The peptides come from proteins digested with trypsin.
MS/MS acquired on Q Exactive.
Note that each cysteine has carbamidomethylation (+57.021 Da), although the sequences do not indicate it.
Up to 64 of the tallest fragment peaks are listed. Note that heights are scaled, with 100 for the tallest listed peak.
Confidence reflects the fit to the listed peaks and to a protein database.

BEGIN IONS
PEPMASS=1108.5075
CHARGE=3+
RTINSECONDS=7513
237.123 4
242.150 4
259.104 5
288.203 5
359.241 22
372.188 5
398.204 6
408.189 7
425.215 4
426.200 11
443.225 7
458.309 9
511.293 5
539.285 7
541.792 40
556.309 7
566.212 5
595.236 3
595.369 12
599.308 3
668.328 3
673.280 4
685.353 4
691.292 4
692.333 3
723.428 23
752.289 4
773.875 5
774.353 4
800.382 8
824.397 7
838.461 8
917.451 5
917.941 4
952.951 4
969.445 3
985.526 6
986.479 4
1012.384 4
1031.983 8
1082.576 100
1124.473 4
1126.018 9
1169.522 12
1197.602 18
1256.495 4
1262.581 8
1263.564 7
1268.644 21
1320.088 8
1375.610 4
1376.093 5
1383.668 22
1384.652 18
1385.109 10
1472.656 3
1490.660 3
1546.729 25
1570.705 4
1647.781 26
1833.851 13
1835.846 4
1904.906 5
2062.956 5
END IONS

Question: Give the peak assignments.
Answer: [(288.203, "y2+ +IR"), (359.241, "y3+ +A"), (458.309, "y4+ +V"), (595.369, "y5+ +H"), (723.428, "y6+ +Q"), (838.461, "y7+ +D"), (985.526, "y8+ +F"), (1082.576, "y9+ +P"), (541.792, "y9++"), (1197.602, "y10+ +D"), (599.308, "y10++"), (1268.644, "y11+ +A"), (1383.668, "y12+ +D"), (692.333, "y12++"), (1546.729, "y13+ +Y"), (773.875, "y13++"), (1647.781, "y14+ +T"), (824.397, "y14++"), (1833.851, "y15+ +W"), (1904.906, "y16+ +A"), (952.951, "y16++"), (2062.956, "y18+ +GT"), (1031.983, "y18++"), (1126.018, "y20++ +GM"), (1169.522, "y21++ +S"), (1262.581, "y22++ +W"), (1320.088, "y23++ +D"), (242.150, "b3+ +ALG"), (443.225, "b5+ +SN"), (556.309, "b6+ +L"), (685.353, "b7+ +E"), (800.382, "b8+ +D"), (1490.660, "b15+"), (1375.610, "y24-H2O++"), (1376.093, "y24-NH3++"), (425.215, "b5-H2O+"), (426.200, "b5-NH3+"), (539.285, "b6-NH3+"), (668.328, "b7-NH3+"), (969.445, "b9-NH3+"), (1472.656, "b15-H2O+"), (259.104, "internal-GSN"), (372.188, "internal-LGSN")]

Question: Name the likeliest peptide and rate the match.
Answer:
* ALGSNLEDWSGMGTAWTYDADPFDQHVAIR - 99%